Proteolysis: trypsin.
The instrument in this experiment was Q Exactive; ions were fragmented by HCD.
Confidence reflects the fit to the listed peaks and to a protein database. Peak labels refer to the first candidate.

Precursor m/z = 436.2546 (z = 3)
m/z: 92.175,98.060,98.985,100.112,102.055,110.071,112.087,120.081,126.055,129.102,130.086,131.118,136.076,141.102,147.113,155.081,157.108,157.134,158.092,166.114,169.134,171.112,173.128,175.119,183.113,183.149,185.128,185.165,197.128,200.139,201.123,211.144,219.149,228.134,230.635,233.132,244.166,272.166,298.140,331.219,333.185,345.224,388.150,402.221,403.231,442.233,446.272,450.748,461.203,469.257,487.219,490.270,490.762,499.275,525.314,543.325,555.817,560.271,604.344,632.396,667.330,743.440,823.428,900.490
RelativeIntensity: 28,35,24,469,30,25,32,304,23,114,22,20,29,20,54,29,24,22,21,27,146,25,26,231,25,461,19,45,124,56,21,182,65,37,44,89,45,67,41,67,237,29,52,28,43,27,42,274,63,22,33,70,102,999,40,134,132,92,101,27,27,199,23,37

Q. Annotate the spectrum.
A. y1 = 175.119; y2 = 331.219; y2^2 = 166.114; y3^2 = 230.635; y6^2 = 402.221; y7 = 900.490; y7^2 = 450.748; y8^2 = 499.275; y8^3 = 333.185; y9^2 = 555.817; y10^2 = 604.344; y10^3 = 403.231; b2 = 197.128; y1-H2O = 157.108; y1-NH3 = 158.092; y7-NH3^2 = 442.233; y8-H2O^2 = 490.270; y8-NH3^2 = 490.762; a2 = 169.134; int. PL-CO = 183.149; int. PL = 211.144; int. PPLTEE = 667.330; immonium E = 102.055; immonium R-NH3 = 112.087

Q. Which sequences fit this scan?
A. VPLPPLTEERR
Certainty: very high
Other contenders: none